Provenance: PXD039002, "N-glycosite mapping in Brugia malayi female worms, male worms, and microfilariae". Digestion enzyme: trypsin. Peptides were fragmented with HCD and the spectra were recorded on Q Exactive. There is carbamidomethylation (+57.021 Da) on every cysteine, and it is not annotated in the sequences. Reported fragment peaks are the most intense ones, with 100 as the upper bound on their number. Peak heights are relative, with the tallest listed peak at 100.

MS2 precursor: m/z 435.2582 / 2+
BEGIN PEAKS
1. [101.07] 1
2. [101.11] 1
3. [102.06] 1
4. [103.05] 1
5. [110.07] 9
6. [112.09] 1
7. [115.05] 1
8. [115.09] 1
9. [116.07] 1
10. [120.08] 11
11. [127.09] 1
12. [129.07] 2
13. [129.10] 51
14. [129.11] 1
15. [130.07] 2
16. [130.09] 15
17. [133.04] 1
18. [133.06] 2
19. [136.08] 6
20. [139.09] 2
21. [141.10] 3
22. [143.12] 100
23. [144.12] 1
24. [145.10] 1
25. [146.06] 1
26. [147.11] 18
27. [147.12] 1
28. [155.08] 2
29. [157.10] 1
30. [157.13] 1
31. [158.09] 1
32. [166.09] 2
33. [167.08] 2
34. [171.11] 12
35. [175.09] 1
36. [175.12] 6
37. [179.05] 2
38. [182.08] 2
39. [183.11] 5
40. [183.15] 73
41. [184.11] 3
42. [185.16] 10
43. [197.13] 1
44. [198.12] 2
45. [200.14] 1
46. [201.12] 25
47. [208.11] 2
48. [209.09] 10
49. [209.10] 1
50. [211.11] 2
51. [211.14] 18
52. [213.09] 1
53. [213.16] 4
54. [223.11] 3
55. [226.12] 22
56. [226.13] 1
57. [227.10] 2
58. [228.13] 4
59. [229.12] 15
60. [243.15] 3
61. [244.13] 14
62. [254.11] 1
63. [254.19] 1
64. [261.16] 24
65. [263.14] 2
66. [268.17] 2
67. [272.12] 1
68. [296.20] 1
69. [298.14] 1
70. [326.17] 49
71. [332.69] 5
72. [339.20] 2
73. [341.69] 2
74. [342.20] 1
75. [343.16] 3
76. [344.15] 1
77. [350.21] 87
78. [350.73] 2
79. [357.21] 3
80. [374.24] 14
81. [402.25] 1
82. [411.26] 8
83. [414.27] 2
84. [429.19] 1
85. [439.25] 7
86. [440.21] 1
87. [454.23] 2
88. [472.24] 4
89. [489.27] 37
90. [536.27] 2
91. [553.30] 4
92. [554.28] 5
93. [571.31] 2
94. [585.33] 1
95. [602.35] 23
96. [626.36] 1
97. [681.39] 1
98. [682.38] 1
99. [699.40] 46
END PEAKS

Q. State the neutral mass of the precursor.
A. 868.502 Da. Working: subtract the proton mass 1.00728 from the m/z, then multiply by 2.

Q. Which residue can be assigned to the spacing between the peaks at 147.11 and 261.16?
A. It works out to 114.05, which fits asparagine (N) (residue mass 114.04).

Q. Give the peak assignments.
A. immonium K 101.11, y1-H2O 129.10, y1-NH3 130.09, a2 143.12, y1 147.11, b2 171.11, int LP-CO 183.15, int LN-CO 200.14, int ID-CO 201.12, int LP 211.14, int LN 228.13, int ID 229.12, y2-H2O 243.15, y2-NH3 244.13, y2 261.16, b3 268.17, int PID 326.17, y6-NH3²⁺ 341.69, int IDL 342.20, int DLN 343.16, y6²⁺ 350.21, y3-NH3 357.21, y3 374.24, int LPID 439.25, y4-NH3 472.24, y4 489.27, int PIDLN 553.30, y5-NH3 585.33, y5 602.35, y6-H2O 681.39, y6-NH3 682.38, y6 699.40

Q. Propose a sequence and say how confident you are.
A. {"GLPIDLNK": "almost certain, 99%"}